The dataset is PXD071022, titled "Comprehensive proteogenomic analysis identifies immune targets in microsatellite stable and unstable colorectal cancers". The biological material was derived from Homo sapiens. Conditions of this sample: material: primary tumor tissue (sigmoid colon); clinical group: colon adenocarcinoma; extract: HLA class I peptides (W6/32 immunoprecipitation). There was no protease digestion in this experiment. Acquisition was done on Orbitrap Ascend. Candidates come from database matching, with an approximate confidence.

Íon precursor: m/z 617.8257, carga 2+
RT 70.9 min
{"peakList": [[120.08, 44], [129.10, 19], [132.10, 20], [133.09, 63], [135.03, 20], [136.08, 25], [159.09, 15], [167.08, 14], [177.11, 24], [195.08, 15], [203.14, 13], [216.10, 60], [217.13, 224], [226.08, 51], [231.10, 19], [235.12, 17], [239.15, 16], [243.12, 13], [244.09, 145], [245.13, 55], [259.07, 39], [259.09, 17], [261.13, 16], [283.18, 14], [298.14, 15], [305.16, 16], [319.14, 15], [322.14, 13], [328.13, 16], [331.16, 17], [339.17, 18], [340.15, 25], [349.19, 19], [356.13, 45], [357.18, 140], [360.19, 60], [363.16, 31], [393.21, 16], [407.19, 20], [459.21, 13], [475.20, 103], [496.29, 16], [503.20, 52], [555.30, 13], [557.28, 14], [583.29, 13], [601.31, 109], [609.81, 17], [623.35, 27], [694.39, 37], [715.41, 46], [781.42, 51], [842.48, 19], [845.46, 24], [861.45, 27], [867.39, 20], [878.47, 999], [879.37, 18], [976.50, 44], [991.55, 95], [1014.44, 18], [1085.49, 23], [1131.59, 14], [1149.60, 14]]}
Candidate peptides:
- NELPSAATLRY [almost certain]
Error: +1.2 ppm | Explained intensity: 53% | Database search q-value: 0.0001 | Source protein: Voltage-gated chloride channel TMC4 (TMC4, Q7Z404) | Species: Homo sapiens
Fragment ions: y8+ 878.47 | b2+ 244.09 | b3+ 357.18 | y9+ 991.55 | a2+ 216.10 | y7+ 781.42 | b2-H2O+ 226.08 | y6+ 694.39 | y8-NH3+ 861.45 | y5+ 623.35 | b3-NH3+ 340.15 | imm(Y) 136.08 | b3-H2O+ 339.17 | internal SAAT 331.16 | y9++ 496.29